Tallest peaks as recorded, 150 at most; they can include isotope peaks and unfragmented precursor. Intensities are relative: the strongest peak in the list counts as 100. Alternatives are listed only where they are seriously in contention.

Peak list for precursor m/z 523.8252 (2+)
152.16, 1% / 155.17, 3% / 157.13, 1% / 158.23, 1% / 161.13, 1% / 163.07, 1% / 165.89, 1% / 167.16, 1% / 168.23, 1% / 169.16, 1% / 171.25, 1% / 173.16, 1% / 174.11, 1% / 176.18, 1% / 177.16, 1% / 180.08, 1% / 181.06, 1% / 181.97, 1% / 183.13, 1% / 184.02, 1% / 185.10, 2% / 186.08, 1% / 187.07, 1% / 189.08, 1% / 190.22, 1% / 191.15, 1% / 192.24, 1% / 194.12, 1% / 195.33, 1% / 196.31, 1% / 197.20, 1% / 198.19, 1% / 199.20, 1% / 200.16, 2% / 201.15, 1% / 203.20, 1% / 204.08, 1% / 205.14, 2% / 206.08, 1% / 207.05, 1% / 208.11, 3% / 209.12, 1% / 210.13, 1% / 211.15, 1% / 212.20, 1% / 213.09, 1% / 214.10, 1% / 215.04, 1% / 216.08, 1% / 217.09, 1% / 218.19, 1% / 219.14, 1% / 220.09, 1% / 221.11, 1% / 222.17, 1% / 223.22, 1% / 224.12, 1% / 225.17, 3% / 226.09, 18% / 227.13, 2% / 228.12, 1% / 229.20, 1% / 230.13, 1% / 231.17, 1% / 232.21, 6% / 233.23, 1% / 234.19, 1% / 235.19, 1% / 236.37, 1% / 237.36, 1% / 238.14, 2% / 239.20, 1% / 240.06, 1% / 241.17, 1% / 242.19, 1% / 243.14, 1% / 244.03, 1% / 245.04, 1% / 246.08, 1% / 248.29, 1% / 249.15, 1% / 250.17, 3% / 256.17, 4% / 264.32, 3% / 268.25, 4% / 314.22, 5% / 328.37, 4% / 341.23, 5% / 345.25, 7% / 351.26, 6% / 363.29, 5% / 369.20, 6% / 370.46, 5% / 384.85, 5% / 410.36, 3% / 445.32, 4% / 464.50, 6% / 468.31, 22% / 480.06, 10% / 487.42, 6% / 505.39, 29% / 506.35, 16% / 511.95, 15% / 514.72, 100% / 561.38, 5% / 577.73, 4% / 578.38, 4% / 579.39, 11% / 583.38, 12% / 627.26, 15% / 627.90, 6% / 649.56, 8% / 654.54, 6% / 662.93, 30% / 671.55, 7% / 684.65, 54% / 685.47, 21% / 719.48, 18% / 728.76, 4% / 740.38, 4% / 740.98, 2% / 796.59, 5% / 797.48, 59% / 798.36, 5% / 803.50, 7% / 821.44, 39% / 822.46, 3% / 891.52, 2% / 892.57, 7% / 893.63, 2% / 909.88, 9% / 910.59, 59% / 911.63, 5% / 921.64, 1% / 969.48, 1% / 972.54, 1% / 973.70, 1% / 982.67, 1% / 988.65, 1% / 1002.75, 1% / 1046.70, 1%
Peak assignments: 514.72: p-H2O++, 797.48: y7, 910.59: y8, 684.65: y6, 821.44: b7, 468.31: y4, 685.47: y6 13C, 226.09: y2, 583.38: y5, 579.39: b5, 345.25: b3-H2O, 803.50: b7-H2O, 464.50: b4, 232.21: b2-H2O, 561.38: b5-H2O, 363.29: b3, 911.63: y8 13C, 798.36: y7 13C, 208.11: y2-H2O, 822.46: b7 13C, 250.17: b2, 155.17: y1
Possible peptides:
* K[+8.0142]LITDIEAK[+8.0142], probability 99%
Molecular formula: C34[13C]12H83N7[15N]4O15
Monoisotopic mass: 1045.6354 Da
Precursor error: +0.4 ppm
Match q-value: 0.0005
Protein's organism: Staphylococcus aureus
Precursor neutral mass: 1045.636 Da

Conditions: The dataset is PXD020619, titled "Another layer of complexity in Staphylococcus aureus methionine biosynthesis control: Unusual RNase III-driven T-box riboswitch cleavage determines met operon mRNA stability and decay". Organism of origin: Staphylococcus aureus subsp. aureus str. Newman. Conditions of this sample: strain: Newman; material: cells; medium: chemically defined medium without methionine; treatment: methionine addition after methionine deprivation; dose: 10 mM methionine. Enzyme: trypsin. The fragment scans are low resolution (about ±0.5 m/z).